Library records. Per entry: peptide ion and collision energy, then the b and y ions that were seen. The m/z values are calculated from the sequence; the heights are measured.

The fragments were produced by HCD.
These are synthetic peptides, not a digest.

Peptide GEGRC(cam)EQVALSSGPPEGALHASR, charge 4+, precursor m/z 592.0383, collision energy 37
-----
(175.12 216) y1,
(187.07 126) b2,
(195.12 71) y5 3+,
(244.09 53) b3,
(333.19 189) y3,
(356.20 66) y7 2+,
(409.17 116) b7 2+,
(458.70 89) b8 2+,
(469.25 439) y9 2+,
(470.25 226) y4,
(494.22 71) b9 2+,
(517.77 999) y10 2+,
(546.28 295) y11 2+,
(583.33 93) y5,
(633.32 159) y13 2+,
(654.37 94) y6,
(689.27 86) b6,
(689.86 84) y14 2+,
(711.39 341) y7,
(817.33 223) b7,
(840.43 210) y8,
(916.39 116) b8,
(937.48 928) y9,
(987.43 162) b9,
(1034.54 145) y10
-----

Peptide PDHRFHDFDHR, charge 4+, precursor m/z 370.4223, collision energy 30
-----
(156.59 84) y2 2+,
(175.12 373) y1,
(213.09 231) b2,
(214.11 14) y3 2+,
(264.13 13) b6 3+,
(287.64 70) y4 2+,
(302.47 64) b7 3+,
(312.18 999) y2,
(345.15 18) y5 2+,
(395.69 51) b6 2+,
(422.87 137) y9 3+,
(427.20 126) y3,
(453.20 100) b7 2+,
(461.21 81) y10 3+,
(565.27 24) y8 2+,
(574.27 124) y4,
(689.30 118) y5
-----

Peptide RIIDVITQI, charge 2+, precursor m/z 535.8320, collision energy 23
-----
(132.10 90) y1,
(260.16 210) y2,
(270.19 5) b2,
(299.19 11) b5 2+,
(355.73 138) b6 2+,
(361.21 258) y3,
(383.28 26) b3,
(406.26 257) b7 2+,
(470.28 53) b8 2+,
(474.29 34) y4,
(498.30 48) b4,
(573.36 4) y5,
(597.37 382) b5,
(688.39 6) y6,
(710.46 999) b6,
(811.50 404) b7,
(939.56 233) b8
-----

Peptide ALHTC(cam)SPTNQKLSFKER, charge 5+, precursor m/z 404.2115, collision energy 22
-----
(161.60 3) b3 2+,
(175.12 12) y1,
(185.13 13) b2,
(212.12 3) b4 2+,
(216.63 4) y3 2+,
(292.14 26) b5 2+,
(304.16 23) y2,
(322.19 23) b3,
(333.68 16) y5 2+,
(335.65 36) b6 2+,
(345.87 3) y8 3+,
(383.88 8) y9 3+,
(384.18 3) b7 2+,
(390.22 30) y6 2+,
(417.57 57) y10 3+,
(423.24 14) b4,
(432.26 17) y3,
(434.70 4) b8 2+,
(449.92 999) y11 3+,
(454.27 39) y7 2+,
(478.93 183) y12 3+,
(518.30 22) y8 2+,
(532.27 24) y13 3+,
(565.95 60) y14 3+,
(575.32 106) y9 2+,
(579.32 12) y4,
(583.27 36) b5,
(611.64 6) y15 3+,
(625.85 109) y10 2+,
(666.36 37) y5,
(670.30 18) b6,
(674.37 47) y11 2+,
(717.89 23) y12 2+,
(779.44 14) y6,
(907.54 3) y7
-----

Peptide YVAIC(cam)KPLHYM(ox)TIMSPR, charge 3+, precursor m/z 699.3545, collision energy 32
-----
(175.12 132) y1,
(263.14 966) b2,
(272.17 109) y2,
(334.18 643) b3,
(359.20 119) y3,
(447.26 49) b4,
(490.24 162) y4,
(507.74 22) y8 2+,
(541.79 40) b9 2+,
(576.27 274) y9 2+,
(603.33 93) y5,
(632.81 40) y10 2+,
(681.34 798) y11 2+,
(704.38 270) y6,
(745.39 357) y12 2+,
(825.40 914) y13 2+,
(851.41 154) y7,
(881.94 390) y14 2+,
(917.46 999) y15 2+,
(967.00 78) y16 2+,
(1014.47 196) y8,
(1151.53 127) y9,
(1264.62 28) y10,
(1361.67 406) y11,
(1489.77 27) y12
-----

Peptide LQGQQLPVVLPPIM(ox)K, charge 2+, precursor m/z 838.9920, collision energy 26
-----
(147.11 13) y1,
(242.15 159) b2,
(294.15 40) y2,
(299.17 31) b3,
(407.23 7) y3,
(427.23 140) b4,
(504.29 45) y4,
(505.31 16) y9 2+,
(555.29 121) b5,
(561.85 6) y10 2+,
(601.34 999) y5,
(668.37 221) b6,
(714.42 164) y6,
(718.42 7) y13 2+,
(765.43 10) b7,
(782.45 15) y14 2+,
(813.49 62) y7,
(864.49 31) b8,
(912.56 17) y8,
(963.56 94) b9,
(1009.61 759) y9,
(1076.65 165) b10,
(1122.70 117) y10,
(1173.70 8) b11,
(1250.75 61) y11,
(1378.81 7) y12,
(1383.84 6) b13,
(1435.83 95) y13,
(1530.87 5) b14
-----

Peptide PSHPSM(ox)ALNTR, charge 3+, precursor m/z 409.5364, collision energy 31
-----
(175.12 143) y1,
(185.09 125) b2,
(253.62 334) b5 2+,
(276.17 172) y2,
(322.15 285) b3,
(327.14 312) b6 2+,
(362.66 121) b7 2+,
(390.21 999) y3,
(419.20 38) b8 2+,
(453.23 195) y8 2+,
(503.29 536) y4,
(506.24 114) b5,
(565.27 64) y10 2+,
(574.33 596) y5,
(653.27 104) b6,
(721.37 164) y6,
(724.31 203) b7,
(808.40 107) y7,
(837.39 53) b8,
(905.45 171) y8
-----

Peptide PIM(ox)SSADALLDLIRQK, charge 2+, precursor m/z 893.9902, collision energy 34
-----
(147.11 157) y1,
(211.14 955) b2,
(275.17 85) y2,
(358.18 999) b3,
(431.27 352) y3,
(445.21 228) b4,
(532.24 76) b5,
(544.36 237) y4,
(603.28 93) b6,
(657.44 767) y5,
(715.40 60) y13 2+,
(718.31 228) b7,
(772.47 708) y6,
(788.92 258) y14 2+,
(845.46 85) y15 2+,
(885.55 711) y7,
(998.64 462) y8,
(1069.67 935) y9,
(1184.70 717) y10,
(1255.74 630) y11,
(1342.77 453) y12,
(1429.80 796) y13,
(1576.84 187) y14
-----

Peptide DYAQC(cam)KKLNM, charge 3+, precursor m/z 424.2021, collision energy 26
-----
(150.06 74) y1,
(264.10 23) y2,
(279.10 70) b2,
(350.13 9) b3,
(377.19 15) y3,
(397.21 32) y6 2+,
(461.24 67) y7 2+,
(496.75 999) y8 2+,
(505.28 33) y4,
(561.27 10) b9 2+,
(578.29 93) y9 2+,
(633.38 14) y5,
(793.41 61) y6
-----

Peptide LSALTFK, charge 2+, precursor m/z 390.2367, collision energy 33
-----
(147.11 344) y1,
(201.12 159) b2,
(272.16 109) b3,
(294.18 512) y2,
(395.23 441) y3,
(508.31 171) y4,
(579.35 430) y5,
(666.38 999) y6
-----

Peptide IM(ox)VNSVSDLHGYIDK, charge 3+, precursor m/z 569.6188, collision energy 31
-----
(147.11 999) y1,
(261.13 828) b2,
(262.14 269) y2,
(360.20 139) b3,
(366.69 234) y6 2+,
(375.22 179) y3,
(423.23 319) y7 2+,
(524.26 362) y9 2+,
(538.29 164) y4,
(561.27 291) b5,
(573.79 167) y10 2+,
(595.31 631) y5,
(617.31 404) y11 2+,
(674.33 604) y12 2+,
(723.86 810) y13 2+,
(732.37 511) y6,
(780.87 263) b14 2+,
(797.38 376) y14 2+,
(1047.51 487) y9,
(1146.58 169) y10,
(1233.61 139) y11
-----